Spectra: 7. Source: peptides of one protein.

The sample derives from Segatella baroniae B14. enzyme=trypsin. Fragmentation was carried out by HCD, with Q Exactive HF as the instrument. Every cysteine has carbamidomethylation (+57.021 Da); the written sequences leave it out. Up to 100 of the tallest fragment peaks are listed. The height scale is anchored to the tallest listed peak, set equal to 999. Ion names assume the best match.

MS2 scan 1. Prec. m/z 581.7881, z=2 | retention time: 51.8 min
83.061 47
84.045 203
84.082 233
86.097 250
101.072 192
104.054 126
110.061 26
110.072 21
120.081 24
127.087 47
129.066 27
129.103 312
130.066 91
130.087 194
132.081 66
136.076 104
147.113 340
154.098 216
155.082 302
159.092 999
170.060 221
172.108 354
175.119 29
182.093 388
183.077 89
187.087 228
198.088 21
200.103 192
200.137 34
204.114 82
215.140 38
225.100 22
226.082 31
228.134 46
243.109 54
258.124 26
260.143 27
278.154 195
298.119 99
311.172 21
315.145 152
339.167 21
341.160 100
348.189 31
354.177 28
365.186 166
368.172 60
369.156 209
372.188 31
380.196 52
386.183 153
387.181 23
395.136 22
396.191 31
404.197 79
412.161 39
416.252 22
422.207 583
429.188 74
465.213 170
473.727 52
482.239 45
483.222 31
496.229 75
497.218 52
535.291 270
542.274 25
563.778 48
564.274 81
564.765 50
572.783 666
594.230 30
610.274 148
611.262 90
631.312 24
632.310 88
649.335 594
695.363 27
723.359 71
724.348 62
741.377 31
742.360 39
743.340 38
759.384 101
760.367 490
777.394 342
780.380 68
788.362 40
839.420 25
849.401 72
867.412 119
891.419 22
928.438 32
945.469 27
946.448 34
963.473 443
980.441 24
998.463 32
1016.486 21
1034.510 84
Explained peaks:
84.045 → imm(Q-NH3)
84.082 → imm(K-NH3)
86.097 → imm(L/I)
101.072 → a1
104.054 → imm(M)
129.103 → y1-H2O
130.087 → y1-NH3
147.113 → y1
159.092 → imm(W)
172.108 → a2
182.093 → b2-H2O
183.077 → b2-NH3
200.103 → b2
228.134 → int NI
243.109 → int QN
258.124 → int AW
260.143 → y2-H2O
278.154 → y2
315.145 → int WQ
365.186 → y3
368.172 → b3-H2O
369.156 → b3-NH3
372.188 → int NIGS
380.196 → y7-H2O²⁺
386.183 → b3
404.197 → y4-H2O
422.207 → y4
429.188 → int WQN
473.727 → y8-NH3²⁺
482.239 → y8²⁺
496.229 → b4-H2O
497.218 → b4-NH3
535.291 → y5
542.274 → int WQNI
572.783 → p-H2O²⁺
610.274 → b5-H2O
611.262 → b5-NH3
632.310 → y6-NH3
649.335 → y6
723.359 → b6-H2O
724.348 → b6-NH3
741.377 → b6
759.384 → y7-H2O
760.367 → y7-NH3
777.394 → y7
780.380 → b7-H2O
867.412 → b8-H2O
945.469 → y8-H2O
946.448 → y8-NH3
963.473 → y8
1034.510 → y9
Proposed peptide: QAWQNIGSMK
Probability correct: 99%

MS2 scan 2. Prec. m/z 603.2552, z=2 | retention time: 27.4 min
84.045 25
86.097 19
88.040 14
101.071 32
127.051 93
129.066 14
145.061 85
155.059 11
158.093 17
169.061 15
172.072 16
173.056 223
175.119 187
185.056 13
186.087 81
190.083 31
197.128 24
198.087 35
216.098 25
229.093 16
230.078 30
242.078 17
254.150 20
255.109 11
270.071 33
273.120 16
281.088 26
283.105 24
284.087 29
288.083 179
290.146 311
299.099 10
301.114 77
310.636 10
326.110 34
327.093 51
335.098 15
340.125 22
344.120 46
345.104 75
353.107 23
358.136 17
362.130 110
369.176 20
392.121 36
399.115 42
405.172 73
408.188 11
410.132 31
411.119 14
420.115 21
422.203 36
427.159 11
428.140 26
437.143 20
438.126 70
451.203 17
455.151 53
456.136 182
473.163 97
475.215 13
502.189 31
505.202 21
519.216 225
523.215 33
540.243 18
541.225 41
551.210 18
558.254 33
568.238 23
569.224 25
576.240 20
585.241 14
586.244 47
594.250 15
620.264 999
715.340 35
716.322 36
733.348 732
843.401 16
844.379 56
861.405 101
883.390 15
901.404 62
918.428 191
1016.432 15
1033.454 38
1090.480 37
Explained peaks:
84.045 → imm(Q-NH3)
86.097 → imm(L/I)
88.040 → a1
101.071 → imm(Q)
145.061 → a2
158.093 → y1-NH3
173.056 → b2
175.119 → y1
186.087 → int GQ
198.087 → int TN-H2O
216.098 → int TN
230.078 → int ND
270.071 → b3-H2O
273.120 → y2-NH3
288.083 → b3
290.146 → y2
301.114 → int DGQ
310.636 → y5²⁺
327.093 → b4-H2O
345.104 → b4
358.136 → int GDGQ
405.172 → y3
422.203 → y7-H2O²⁺
451.203 → y8-NH3²⁺
455.151 → b5-H2O
456.136 → b5-NH3
473.163 → b5
502.189 → y4-NH3
519.216 → y4
558.254 → a6
568.238 → b6-H2O
569.224 → b6-NH3
586.244 → b6
594.250 → p-H2O²⁺
620.264 → y5
715.340 → y6-H2O
716.322 → y6-NH3
733.348 → y6
843.401 → y7-H2O
844.379 → y7-NH3
861.405 → y7
901.404 → y8-NH3
918.428 → y8
1016.432 → y9-NH3
1033.454 → y9
1090.480 → y10
Proposed peptide: N[+0.9840]GDGQITNDDR
Probability correct: 99%

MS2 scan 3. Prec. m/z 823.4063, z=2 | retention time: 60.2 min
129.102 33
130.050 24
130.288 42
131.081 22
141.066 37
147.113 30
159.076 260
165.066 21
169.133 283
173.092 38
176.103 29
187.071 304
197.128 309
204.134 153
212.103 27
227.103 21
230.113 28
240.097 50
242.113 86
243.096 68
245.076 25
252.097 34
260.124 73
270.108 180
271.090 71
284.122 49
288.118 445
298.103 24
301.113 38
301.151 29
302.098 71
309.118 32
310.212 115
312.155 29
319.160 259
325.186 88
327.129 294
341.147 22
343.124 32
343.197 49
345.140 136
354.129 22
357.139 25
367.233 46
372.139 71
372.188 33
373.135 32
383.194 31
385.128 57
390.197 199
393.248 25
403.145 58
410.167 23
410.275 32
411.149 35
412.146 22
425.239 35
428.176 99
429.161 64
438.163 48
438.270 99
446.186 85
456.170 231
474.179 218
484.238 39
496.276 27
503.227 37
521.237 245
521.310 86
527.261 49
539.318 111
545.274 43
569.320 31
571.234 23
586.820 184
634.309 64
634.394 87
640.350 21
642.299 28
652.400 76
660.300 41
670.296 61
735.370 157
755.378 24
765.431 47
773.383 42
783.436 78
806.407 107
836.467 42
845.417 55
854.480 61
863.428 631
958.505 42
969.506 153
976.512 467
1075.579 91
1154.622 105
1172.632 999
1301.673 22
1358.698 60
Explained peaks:
129.102 → y1-H2O
147.113 → y1
159.076 → a2
169.133 → int PV-CO
173.092 → int AT
187.071 → b2
197.128 → int PV
204.134 → y2
212.103 → int ATG-H2O
227.103 → int EP
230.113 → int ATG
260.124 → a3
270.108 → b3-H2O
284.122 → int GEP
288.118 → b3
301.151 → y3-H2O
310.212 → int PVI
319.160 → y3
327.129 → b4-H2O
343.197 → int IGAT
345.140 → b4
367.233 → int PVIG
372.188 → y4-H2O
383.194 → int GEPV
390.197 → y4
438.270 → int PVIGA
446.186 → a5
456.170 → b5-H2O
474.179 → b5
521.237 → y5
539.318 → int PVIGAT
571.234 → b6
586.820 → y12²⁺
670.296 → b7
735.370 → y7
806.407 → y8
845.417 → y9-H2O
863.428 → y9
958.505 → y10-H2O
976.512 → y10
1075.579 → y11
1154.622 → y12-H2O
1172.632 → y12
1301.673 → y13
1358.698 → y14
Proposed peptide: DATGEPVIGATIMAN[+0.9840]GK
Probability correct: 99%

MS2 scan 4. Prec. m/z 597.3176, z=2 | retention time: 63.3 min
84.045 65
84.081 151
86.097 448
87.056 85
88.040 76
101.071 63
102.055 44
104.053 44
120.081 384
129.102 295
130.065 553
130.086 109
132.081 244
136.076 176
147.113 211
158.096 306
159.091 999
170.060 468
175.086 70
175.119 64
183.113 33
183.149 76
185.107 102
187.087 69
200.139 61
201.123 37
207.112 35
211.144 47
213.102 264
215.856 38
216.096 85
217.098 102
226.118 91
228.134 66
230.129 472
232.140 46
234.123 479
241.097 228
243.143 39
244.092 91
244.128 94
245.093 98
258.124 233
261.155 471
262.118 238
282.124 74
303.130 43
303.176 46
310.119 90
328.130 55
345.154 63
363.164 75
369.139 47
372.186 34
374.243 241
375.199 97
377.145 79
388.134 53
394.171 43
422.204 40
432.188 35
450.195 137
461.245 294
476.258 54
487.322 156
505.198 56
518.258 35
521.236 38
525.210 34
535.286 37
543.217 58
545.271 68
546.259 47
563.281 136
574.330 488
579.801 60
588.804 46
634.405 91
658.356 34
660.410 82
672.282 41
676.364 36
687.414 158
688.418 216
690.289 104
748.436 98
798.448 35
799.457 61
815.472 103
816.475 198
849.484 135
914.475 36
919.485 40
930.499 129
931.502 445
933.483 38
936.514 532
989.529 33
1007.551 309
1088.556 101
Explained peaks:
84.081 → imm(K-NH3)
86.097 → imm(L/I)
87.056 → imm(N)
120.081 → imm(F)
129.102 → y1-H2O
130.086 → y1-NH3
147.113 → y1
159.091 → imm(W)
230.129 → a2
243.143 → y2-H2O
244.128 → y2-NH3
258.124 → b2
261.155 → y2
303.130 → int STN
345.154 → b3
363.164 → int TNF
374.243 → y3
450.195 → int STNF
487.322 → y4
543.217 → b5-NH3
588.804 → p-NH3²⁺
690.289 → b6-NH3
748.436 → y6
849.484 → y7
919.485 → y8-NH3
933.483 → b8
936.514 → y8
989.529 → y9-H2O
1007.551 → y9
Proposed peptide: WASTNFLINK
Probability correct: 99%

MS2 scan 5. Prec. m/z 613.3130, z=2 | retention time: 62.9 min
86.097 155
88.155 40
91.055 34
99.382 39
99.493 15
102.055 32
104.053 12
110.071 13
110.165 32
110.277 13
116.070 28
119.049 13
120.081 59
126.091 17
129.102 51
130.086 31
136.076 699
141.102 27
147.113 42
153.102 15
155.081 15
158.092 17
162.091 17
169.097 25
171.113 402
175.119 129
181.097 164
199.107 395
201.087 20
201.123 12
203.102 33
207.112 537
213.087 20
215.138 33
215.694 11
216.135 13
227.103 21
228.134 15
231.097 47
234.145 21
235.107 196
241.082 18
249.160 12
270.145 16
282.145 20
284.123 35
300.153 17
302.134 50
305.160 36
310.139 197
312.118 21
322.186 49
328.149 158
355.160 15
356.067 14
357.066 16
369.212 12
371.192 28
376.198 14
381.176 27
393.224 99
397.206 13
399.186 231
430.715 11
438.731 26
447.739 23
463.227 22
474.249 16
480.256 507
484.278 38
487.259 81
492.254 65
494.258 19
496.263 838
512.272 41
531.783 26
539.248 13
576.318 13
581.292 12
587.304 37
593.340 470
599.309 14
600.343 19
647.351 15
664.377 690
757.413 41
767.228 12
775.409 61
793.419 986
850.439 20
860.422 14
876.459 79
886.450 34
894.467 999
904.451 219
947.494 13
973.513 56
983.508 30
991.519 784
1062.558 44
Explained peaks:
86.097 → imm(L/I)
102.055 → imm(E)
120.081 → imm(F)
136.076 → imm(Y)
141.102 → int AP-CO
158.092 → y1-NH3
169.097 → int AP
171.113 → int PT-CO
175.119 → y1
181.097 → int PT-H2O
199.107 → int PT
201.087 → int EA
201.123 → int LS
203.102 → int TE-CO
207.112 → a2
213.087 → int TE-H2O
231.097 → int TE
235.107 → b2
270.145 → int APT
284.123 → int TEA-H2O
302.134 → int TEA
305.160 → y2-NH3
310.139 → int PTE-H2O
322.186 → y2
328.149 → int PTE
376.198 → y3-NH3
393.224 → y3
399.186 → int APTE
438.731 → y8-H2O²⁺
447.739 → y8²⁺
463.227 → y4-NH3
480.256 → y4
487.259 → y9-H2O²⁺
496.263 → y9²⁺
512.272 → int PTEAL
531.783 → y10²⁺
576.318 → y5-NH3
593.340 → y5
647.351 → y6-NH3
664.377 → y6
775.409 → y7-H2O
793.419 → y7
876.459 → y8-H2O
894.467 → y8
973.513 → y9-H2O
991.519 → y9
1062.558 → y10
Proposed peptide: YAPTEALSAFR
Probability correct: 99%

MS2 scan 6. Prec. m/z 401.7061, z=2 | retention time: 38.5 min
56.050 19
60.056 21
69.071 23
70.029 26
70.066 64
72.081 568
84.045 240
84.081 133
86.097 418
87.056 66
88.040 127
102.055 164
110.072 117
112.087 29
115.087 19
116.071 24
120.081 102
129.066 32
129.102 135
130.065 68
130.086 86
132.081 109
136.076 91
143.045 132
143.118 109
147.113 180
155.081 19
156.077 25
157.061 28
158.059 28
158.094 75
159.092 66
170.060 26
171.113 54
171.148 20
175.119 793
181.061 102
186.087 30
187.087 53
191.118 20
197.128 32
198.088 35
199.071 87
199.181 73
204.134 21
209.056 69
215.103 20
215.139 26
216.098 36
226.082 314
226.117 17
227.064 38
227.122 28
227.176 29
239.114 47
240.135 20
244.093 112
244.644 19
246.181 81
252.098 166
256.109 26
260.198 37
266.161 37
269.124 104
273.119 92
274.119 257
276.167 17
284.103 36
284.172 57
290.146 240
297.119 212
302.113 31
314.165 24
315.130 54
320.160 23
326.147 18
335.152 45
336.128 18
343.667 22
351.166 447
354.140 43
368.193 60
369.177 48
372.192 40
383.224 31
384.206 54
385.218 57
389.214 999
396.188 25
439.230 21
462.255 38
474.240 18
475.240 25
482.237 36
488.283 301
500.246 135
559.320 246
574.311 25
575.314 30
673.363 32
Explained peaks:
72.081 → imm(V)
84.045 → imm(E-H2O)
87.056 → imm(N)
88.040 → imm(D)
102.055 → a1
112.087 → imm(R-NH3)
143.118 → int AV-CO
158.094 → y1-NH3
171.113 → int AV
175.119 → y1
186.087 → int NA
215.103 → int VD
216.098 → a2
226.082 → b2-H2O
227.064 → b2-NH3
244.093 → b2
244.644 → y4²⁺
273.119 → y2-NH3
290.146 → y2
297.119 → b3-H2O
315.130 → b3
389.214 → y3
396.188 → b4-H2O
488.283 → y4
559.320 → y5
673.363 → y6
Proposed peptide: ENAVVDR
Probability correct: 99%

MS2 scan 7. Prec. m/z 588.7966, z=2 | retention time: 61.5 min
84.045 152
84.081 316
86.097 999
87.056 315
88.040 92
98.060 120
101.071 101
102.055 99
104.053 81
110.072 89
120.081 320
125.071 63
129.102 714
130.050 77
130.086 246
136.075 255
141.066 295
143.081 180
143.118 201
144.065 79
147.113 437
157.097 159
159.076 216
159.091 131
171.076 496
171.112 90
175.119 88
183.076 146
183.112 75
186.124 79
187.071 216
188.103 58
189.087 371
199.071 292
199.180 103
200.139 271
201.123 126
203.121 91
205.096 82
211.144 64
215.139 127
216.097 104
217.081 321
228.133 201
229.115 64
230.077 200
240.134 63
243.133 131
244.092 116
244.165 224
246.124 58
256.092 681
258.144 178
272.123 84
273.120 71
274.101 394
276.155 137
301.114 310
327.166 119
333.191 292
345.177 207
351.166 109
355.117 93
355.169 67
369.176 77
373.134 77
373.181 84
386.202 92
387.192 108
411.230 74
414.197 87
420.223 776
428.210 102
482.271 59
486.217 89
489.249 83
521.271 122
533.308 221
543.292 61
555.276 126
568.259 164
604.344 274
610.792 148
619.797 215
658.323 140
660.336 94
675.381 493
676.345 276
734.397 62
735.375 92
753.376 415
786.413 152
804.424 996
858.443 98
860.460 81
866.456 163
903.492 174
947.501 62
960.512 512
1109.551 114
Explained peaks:
84.045 → imm(E-H2O)
84.081 → imm(K-NH3)
86.097 → imm(L/I)
88.040 → a1
102.055 → imm(E)
129.102 → y1-H2O
130.086 → y1-NH3
147.113 → y1
159.091 → imm(W)
189.087 → a2
199.071 → b2-H2O
217.081 → b2
240.134 → int TGV-H2O
256.092 → b3-H2O
258.144 → int TGV
272.123 → int EAA
274.101 → b3
333.191 → y2
420.223 → y3
533.308 → y4
604.344 → y5
675.381 → y6
786.413 → y7-H2O
804.424 → y7
903.492 → y8
960.512 → y9
Proposed peptide: N[+0.9840]TGVEAAISWK
Probability correct: 98%

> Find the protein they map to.
Outer membrane protein (PBR_0332, D8DXY3).

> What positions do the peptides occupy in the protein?
DATGEPVIGATIMANGK (38-54), YAPTEALSAFR (744-754), QAWQNIGSMK (756-765), NTGVEAAISWK (766-776), ENAVVDR (851-857), NGDGQITNDDR (858-868), WASTNFLINK (922-931).

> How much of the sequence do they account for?
Covered residues: 77/1030 (7%).